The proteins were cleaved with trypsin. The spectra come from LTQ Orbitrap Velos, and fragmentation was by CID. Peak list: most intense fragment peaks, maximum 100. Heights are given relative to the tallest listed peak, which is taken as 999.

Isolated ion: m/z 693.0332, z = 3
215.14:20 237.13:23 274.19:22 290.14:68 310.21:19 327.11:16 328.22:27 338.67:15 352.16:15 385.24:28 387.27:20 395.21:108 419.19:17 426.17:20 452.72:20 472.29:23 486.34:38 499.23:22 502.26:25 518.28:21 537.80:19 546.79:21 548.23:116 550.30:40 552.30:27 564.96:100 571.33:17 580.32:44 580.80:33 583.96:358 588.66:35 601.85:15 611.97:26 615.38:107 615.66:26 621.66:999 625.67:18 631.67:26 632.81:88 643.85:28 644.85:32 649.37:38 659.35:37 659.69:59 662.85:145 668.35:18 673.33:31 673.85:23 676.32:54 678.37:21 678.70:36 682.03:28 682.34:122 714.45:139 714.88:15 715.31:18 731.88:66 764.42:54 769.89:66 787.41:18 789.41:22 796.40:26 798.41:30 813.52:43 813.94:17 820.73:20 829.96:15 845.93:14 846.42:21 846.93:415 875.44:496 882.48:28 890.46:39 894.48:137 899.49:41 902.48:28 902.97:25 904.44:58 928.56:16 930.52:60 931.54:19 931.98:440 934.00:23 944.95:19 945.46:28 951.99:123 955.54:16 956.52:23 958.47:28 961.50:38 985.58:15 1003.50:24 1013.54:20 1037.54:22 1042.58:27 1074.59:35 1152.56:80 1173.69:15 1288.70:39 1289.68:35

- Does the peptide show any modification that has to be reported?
  No, there is none to report.

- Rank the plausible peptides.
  {"TLLGPGHDVAIVDLKEEDR": "firm"}

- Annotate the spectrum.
  m/z 215.14: b2+
m/z 290.14: y2+
m/z 310.21: b3-H2O+
m/z 328.22: b3+
m/z 338.67: y5++
m/z 352.16: int HDV
m/z 385.24: b4+
m/z 395.21: y6++
m/z 419.19: y3+
m/z 452.72: y7++
m/z 502.26: y8++
m/z 537.80: b11++
m/z 548.23: y4+
m/z 583.96: y16+++
m/z 621.66: y17+++
m/z 643.85: y11++
m/z 644.85: b13++
m/z 659.35: y18+++
m/z 659.69: y18+++ M+1
m/z 676.32: y5+
m/z 769.89: y13++
m/z 789.41: y6+
m/z 798.41: y14++
m/z 829.96: b16++
m/z 846.93: y15++
m/z 875.44: y16++
m/z 890.46: b9+
m/z 894.48: b17++
m/z 904.44: y7+
m/z 931.98: y17++
m/z 951.99: b18++
m/z 961.50: b10+
m/z 1003.50: y8+
m/z 1074.59: b11+
m/z 1288.70: b13+